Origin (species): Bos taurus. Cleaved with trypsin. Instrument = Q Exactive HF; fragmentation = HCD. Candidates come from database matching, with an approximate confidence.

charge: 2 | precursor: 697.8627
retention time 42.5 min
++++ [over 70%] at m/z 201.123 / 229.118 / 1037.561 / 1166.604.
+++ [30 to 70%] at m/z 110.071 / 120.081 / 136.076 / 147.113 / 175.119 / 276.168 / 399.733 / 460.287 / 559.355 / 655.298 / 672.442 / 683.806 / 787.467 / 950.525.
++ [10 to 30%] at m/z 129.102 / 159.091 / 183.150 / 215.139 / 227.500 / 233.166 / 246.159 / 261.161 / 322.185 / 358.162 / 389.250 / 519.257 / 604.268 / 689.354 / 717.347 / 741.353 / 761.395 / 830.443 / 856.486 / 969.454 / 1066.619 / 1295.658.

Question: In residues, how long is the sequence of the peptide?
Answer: 12 residues long.

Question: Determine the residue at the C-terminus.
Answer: R (arginine).

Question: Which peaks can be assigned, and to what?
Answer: y1 175.119, y3 389.250, y4 460.287, y5 559.355, y6 672.442, y7 787.467, y8 950.525, y9 1037.561, y10 1166.604, y11 1295.658, b2 229.118, b3 358.162, a2 201.123, precursor-NH3^2+ 689.354, int. TL 215.139, imm(Y) 136.076

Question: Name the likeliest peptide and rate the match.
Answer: VEESYDLVATLR (confident, 99%)

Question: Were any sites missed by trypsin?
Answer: No, none.